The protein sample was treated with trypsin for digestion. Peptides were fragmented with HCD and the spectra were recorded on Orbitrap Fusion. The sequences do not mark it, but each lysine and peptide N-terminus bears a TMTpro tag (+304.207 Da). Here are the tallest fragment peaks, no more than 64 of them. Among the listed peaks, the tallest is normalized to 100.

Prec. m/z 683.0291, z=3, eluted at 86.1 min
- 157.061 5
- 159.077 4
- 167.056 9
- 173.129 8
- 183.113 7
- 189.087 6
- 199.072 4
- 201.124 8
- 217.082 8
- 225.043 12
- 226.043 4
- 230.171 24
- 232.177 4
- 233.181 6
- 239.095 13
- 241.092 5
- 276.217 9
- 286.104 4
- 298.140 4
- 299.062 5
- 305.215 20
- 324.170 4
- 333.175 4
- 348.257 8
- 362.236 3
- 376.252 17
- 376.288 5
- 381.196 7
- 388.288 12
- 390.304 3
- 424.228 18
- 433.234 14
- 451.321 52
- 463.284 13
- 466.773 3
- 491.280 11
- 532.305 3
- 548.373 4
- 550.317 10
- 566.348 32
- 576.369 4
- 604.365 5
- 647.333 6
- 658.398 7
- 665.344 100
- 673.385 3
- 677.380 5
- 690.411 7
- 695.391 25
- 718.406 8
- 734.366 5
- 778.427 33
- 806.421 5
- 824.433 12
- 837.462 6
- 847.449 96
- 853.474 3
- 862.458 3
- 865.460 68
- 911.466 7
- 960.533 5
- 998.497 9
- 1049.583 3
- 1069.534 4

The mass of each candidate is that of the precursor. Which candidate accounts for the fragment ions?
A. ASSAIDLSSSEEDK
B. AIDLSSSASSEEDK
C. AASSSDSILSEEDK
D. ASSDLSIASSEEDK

It is D, ASSDLSIASSEEDK. Matched b and y ions stand at 10 for A, 10 for B, 6 for C and 14 for D.

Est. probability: 99%
Annotation:
* 159.077 = AS internal
* 173.129 = LS-28 internal
* 183.113 = LS-18 internal
* 189.087 = SE-28 internal
* 199.072 = SE-18 internal
* 201.124 = LS internal
* 217.082 = SE internal
* 305.215 = whole tag
* 348.257 = a1
* 376.252 = b1
* 451.321 = y1
* 463.284 = b2
* 532.305 = b3-18
* 550.317 = b3
* 566.348 = y2
* 647.333 = b4-18
* 665.344 = b4
* 677.380 = y3-18
* 695.391 = y3
* 778.427 = b5
* 806.421 = y4-18
* 824.433 = y4
* 837.462 = a6
* 847.449 = b6-18
* 865.460 = b6
* 911.466 = y5
* 960.533 = b7-18
* 998.497 = y6
* 1049.583 = b8
* 1069.534 = y7